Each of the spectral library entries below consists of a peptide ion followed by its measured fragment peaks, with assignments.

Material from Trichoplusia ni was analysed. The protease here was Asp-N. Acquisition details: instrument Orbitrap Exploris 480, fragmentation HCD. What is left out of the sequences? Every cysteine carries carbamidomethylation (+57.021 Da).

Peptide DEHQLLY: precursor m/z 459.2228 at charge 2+
```text
- 510.194,999 b4
- 182.081,781 y1
- 623.279,663 b5
- 136.076,629 imm Y
- 165.055,591
- 298.145,285
- 382.136,245 b3
- 399.162,175
- 129.102,155
- 120.081,134
- 595.284,133 a5
- 266.125,117 int HQ
- 379.209,78 int HQL
- 736.362,76 b6
- 289.633,73
- 578.257,71
- 295.166,65 y2
- 606.253,64 b5-NH3
- 482.200,62 a4
- 267.109,49 int EH
- 147.044,49
- 364.126,46 b3-H2O
- 245.077,46 b2
- 123.044,45
- 508.251,43 int EHQL
- 536.249,40
- 346.173,36
- 129.066,35
- 395.168,34 int EHQ
- 237.136,31
- 492.185,30 b4-H2O
- 354.688,29
- 714.394,29
- 361.198,29
- 249.099,28 int EH-H2O
- 156.077,28
- 242.151,27 int QL
- 639.313,27
- 209.806,27
- 599.579,26
```
Reliability: firm

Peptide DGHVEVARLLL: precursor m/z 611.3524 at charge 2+
```text
- 813.521,999 y7
- 310.115,888 b3
- 912.589,774 y8
- 684.478,332 y6
- 525.328,248 y9(2+)
- 409.184,179 b4
- 489.262,176 b9(2+)
- 432.721,157 b8(2+)
- 129.102,148
- 209.140,127 int HV-CO
- 292.104,122 b3-H2O
- 585.410,121 y5
- 538.227,106 b5
- 282.120,94 a3
- 237.135,81 int HV
- 136.076,81
- 602.346,74 prec-H2O(2+)
- 381.190,71 a4
- 545.805,60 b10(2+)
- 120.081,54
- 195.088,51 int GH
- 795.514,50 y7-H2O
- 488.772,47
- 682.424,43
- 514.372,42 y4
- 937.597,42
- 553.837,39 y10(2+)
- 607.516,36
- 239.150,35
- 264.109,35
- 245.187,34 y2
- 866.529,33
- 799.516,31
- 922.580,31
- 796.507,31
- 700.439,31
- 555.326,30
- 532.306,29
- 138.066,29
- 468.785,29
```
Reliability: firm